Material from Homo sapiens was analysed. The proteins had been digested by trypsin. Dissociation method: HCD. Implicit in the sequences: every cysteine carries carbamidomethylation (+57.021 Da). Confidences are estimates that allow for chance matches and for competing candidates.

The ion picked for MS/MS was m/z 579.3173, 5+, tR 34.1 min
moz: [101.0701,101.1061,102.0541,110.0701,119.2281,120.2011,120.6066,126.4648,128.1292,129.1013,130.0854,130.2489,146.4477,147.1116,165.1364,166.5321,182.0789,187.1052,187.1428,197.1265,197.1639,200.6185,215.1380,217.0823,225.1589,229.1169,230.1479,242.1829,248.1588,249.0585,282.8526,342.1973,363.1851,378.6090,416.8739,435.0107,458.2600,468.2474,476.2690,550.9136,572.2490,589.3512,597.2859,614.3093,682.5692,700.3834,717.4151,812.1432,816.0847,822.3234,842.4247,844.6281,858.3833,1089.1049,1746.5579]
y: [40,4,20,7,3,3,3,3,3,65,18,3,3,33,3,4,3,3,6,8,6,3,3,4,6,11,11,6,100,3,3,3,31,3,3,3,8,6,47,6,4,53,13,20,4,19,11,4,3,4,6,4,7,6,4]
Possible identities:
* KLENEVEQRHTLTRNLDVQLLDTK, good, 90%
Modified residues: none
Elemental formula: C123H210N38O42
Calculated monoisotopic mass: 2891.5465 Da
Precursor error: +1.3 ppm
Intensity explained: 84%
Cleavages seen: 9 of 23
Protein: Nucleoprotein TPR (TPR, P12270)
Order not fixed by the main ion series: K1-L2, E3-E5, V6-E7, Q8-V18
Assigned peaks:
y1 147.1116
y2 248.1588
y3 363.1851
y4 476.2690
y5 589.3512
y6 717.4151
b2 242.1829
b5 614.3093
b7 842.4247
y1-H2O 129.1013
y1-NH3 130.0854
y2-H2O 230.1479
y4-H2O 458.2600
y6-NH3 700.3834
b2-NH3 225.1589
b4-NH3 468.2474
b5-NH3 597.2859
a1 101.1061
internal TL-CO 187.1428
internal TL-H2O 197.1265
internal TL 215.1380
internal DT 217.0823
internal EV 229.1169
internal LLD 342.1973
imm Q 101.0701
imm E 102.0541
imm H 110.0701